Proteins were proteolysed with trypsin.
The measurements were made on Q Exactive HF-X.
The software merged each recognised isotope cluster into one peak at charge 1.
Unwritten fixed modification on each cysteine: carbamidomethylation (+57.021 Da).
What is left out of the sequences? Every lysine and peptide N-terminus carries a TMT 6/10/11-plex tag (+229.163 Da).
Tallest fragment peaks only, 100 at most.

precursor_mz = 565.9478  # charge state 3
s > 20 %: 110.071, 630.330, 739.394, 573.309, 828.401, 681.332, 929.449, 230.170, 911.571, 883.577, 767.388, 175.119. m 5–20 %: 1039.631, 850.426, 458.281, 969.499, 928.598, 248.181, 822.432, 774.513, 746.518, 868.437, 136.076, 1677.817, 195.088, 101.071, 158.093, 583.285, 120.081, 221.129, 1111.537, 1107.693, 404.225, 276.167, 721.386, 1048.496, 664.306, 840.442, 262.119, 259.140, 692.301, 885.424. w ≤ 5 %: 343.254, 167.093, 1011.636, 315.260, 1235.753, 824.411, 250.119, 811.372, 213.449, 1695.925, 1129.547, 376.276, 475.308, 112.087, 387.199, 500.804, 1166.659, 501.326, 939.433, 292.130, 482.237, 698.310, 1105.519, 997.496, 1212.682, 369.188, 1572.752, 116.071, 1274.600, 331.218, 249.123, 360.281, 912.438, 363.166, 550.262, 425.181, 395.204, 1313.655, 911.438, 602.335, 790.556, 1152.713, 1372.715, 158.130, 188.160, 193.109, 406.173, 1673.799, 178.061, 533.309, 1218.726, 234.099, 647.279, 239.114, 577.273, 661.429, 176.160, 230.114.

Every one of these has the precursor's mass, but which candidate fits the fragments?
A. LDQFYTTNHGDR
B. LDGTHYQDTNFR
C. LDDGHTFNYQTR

It's C: LDDGHTFNYQTR.

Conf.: very strong
Assigned peaks:
110.071 imm. H
630.330 b4
739.394 a5
573.309 b3
828.401 y6
681.332 y5
929.449 y7
230.170 whole tag
767.388 b5
175.119 y1
850.426 b6-H2O
458.281 b2
868.437 b6
136.076 imm. Y
195.088 int. GH
101.071 imm. Q
158.093 y1-NH3
120.081 imm. F
221.129 int. TF-CO
1111.537 b8-H2O
404.225 y3
276.167 y2
1048.496 y8-H2O
664.306 y5-NH3
840.442 a6
262.119 int. FN
259.140 y2-NH3
343.254 b1
167.093 int. GH-CO
315.260 a1
811.372 y6-NH3
1129.547 b8
112.087 imm. R-NH3
387.199 y3-NH3
292.130 int. YQ
1105.519 y9-H2O
997.496 b7-H2O
1274.600 b9-H2O
249.123 int. TF
912.438 y7-H2O isotope
363.166 int. TFN
550.262 y4-NH3
425.181 int. FNY
911.438 y7-H2O
602.335 a4
406.173 int. NYQ
239.114 int. HT
230.114 int. QT